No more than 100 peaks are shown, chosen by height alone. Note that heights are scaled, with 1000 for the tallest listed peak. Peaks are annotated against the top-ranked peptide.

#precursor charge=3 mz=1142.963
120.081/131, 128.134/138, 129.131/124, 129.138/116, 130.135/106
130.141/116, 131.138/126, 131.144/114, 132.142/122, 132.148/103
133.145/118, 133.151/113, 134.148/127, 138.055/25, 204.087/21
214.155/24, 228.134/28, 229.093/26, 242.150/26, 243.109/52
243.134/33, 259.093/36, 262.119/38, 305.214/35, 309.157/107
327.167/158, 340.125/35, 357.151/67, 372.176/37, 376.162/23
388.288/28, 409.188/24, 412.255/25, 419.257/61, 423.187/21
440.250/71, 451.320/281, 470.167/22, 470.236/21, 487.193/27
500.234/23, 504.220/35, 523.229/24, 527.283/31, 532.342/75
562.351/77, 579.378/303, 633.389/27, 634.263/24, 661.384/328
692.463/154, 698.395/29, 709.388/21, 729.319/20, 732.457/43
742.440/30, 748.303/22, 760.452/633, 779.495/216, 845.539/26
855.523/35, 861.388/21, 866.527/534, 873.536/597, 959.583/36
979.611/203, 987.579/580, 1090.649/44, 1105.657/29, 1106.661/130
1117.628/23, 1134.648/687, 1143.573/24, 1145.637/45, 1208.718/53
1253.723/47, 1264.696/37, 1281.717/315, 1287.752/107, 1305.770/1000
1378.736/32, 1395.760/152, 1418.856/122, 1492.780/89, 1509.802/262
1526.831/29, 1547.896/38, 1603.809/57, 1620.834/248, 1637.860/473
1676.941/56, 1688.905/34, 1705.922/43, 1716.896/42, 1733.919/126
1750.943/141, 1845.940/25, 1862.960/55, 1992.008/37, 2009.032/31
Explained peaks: 120.081 imm. F; 128.134 tag reporter; 129.131 tag reporter; 129.138 tag reporter; 130.135 tag reporter; 130.141 tag reporter; 131.138 tag reporter; 131.144 tag reporter; 132.142 tag reporter; 132.148 tag reporter; 133.145 tag reporter; 133.151 tag reporter; 134.148 tag reporter; 214.155 internal QI-CO; 228.134 internal LN; 229.093 internal NN; 242.150 internal QI; 243.109 internal NQ; 243.134 internal LE; 259.093 internal EE; 262.119 internal NF; 305.214 tag ion; 309.157 internal PTQ-H2O; 327.167 internal PTQ; 357.151 internal NNQ; 372.176 internal IEE; 376.162 internal FNN; 409.188 internal NFF; 419.257 b(1); 440.250 internal LPTQ; 451.320 y(1); 470.236 internal NNQI; 500.234 internal QIEE; 504.220 internal FNNQ; 523.229 internal NFFN; 527.283 internal PTQIS; 532.342 b(2); 562.351 y(2)-NH3; 579.378 y(2); 633.389 a(3); 661.384 b(3); 692.463 y(3); 732.457 a(4); 742.440 b(4)-H2O; 760.452 b(4); 779.495 y(4); 845.539 a(5); 855.523 b(5)-H2O; 866.527 y(5); 873.536 b(5); 959.583 a(6); 979.611 y(6); 987.579 b(6); 1090.649 y(7)-NH3; 1106.661 a(7); 1117.628 b(7)-NH3; 1134.648 b(7); 1208.718 y(8); 1253.723 a(8); 1264.696 b(8)-NH3; 1281.717 b(8); 1287.752 y(9)-H2O; 1305.770 y(9); 1378.736 b(9)-NH3; 1395.760 b(9); 1418.856 y(10); 1492.780 b(10)-NH3; 1509.802 b(10); 1547.896 y(11); 1620.834 b(11)-NH3; 1637.860 b(11); 1676.941 y(12); 1733.919 b(12)-NH3; 1750.943 b(12); 1862.960 b(13)-NH3; 1992.008 b(14)-NH3; 2009.032 b(14)
Proposed sequence: (tmtpro)-NLEVLNFFNNQIEELPTQISSLQK(tmtpro)
Confidence: 0.99
PTMs: a TMTpro tag on the N-terminus and a TMTpro tag on K24
Calculated monoisotopic mass: 3425.8692 Da

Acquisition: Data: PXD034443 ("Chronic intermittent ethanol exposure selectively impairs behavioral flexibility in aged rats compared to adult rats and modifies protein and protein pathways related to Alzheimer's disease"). The sample was obtained from Rattus norvegicus. Sample details: material: hippocampus; time: aged (70 weeks old at start); tmt mix: ethanol gavage and water gavage rats; fraction: 12. Protease: trypsin. Data acquired on Q Exactive HF.